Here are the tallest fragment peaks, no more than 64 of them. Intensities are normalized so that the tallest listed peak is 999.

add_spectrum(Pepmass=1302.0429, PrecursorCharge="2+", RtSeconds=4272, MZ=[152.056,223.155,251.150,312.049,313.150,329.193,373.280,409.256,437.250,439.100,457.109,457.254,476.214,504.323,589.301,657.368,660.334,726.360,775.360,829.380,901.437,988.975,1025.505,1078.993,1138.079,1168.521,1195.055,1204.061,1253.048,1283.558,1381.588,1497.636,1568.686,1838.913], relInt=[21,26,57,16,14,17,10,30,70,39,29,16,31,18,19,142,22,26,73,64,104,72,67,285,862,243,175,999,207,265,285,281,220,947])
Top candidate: HLPSQYLADVDT(ph)S(ph)DEDSIQGPR 0.90
Formula: C103H161N29O46P2 | Monoisotopic mass: 2602.0626 Da | Mass error: +3.3 ppm | Share of listed intensity explained: 11% | Cleavages seen: 7 of 21 | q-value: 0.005 | Organism: Mus musculus | Stretches of unproven order: H1-L2, P3-Y6, L7-D9, V10-D14, E15-D16, S17-I18, G20-R22
Explained peaks: 223.155 a2, 251.150 b2, 329.193 y3, 457.254 y4, 657.368 y6, 726.360 b6, 901.437 y8, 1025.505 b9, 1253.048 prec-98^2

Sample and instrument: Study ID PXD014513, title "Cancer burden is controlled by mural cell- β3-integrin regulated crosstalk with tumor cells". Biological source: Mus musculus. Experimental condition: extract: TiO2 phosphopeptide enrichment. Digestion enzyme: trypsin. Instrument | Q Exactive Plus.